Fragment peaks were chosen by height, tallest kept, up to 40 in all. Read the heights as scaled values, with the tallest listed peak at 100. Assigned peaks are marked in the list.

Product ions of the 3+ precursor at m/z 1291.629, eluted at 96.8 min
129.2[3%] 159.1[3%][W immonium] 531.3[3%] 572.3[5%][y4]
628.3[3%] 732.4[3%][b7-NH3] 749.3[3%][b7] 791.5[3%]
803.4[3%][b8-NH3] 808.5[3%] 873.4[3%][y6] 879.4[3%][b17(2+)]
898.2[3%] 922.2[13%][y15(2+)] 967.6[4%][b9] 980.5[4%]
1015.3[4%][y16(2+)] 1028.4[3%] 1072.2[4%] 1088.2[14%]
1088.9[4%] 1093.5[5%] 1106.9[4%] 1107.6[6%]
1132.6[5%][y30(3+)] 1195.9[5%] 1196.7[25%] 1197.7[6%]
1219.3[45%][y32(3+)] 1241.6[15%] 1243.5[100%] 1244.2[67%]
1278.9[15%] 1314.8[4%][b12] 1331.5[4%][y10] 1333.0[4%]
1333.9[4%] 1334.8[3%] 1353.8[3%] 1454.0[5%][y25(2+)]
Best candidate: AFPYGNVAFPHLTSSAPSWPSLVDTTKQWDYYAR [0.90]
PTMs: none
Formula: C182H254N44O51
Calculated monoisotopic mass: 3871.8635 Da
Observed mass: 3871.865 Da
Order not fixed by the main ion series: A1-F2, P3-Y4, G5-V7, A8-F9, P10-L12, T13-P17, P20-D24, T25-Q28, W29-D30, Y31-R34

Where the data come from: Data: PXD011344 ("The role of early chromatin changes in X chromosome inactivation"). Species: Mus musculus. Sample details: strain: TX1072 female embryonic stem cell line or derived clone; material: embryonic stem cell nuclear extract; extract: anti-FLAG immunoprecipitation, on-bead digest. Proteins were digested with trypsin. Instrument = Orbitrap Fusion; fragmentation = HCD. Fragment tolerance: 0.5 m/z.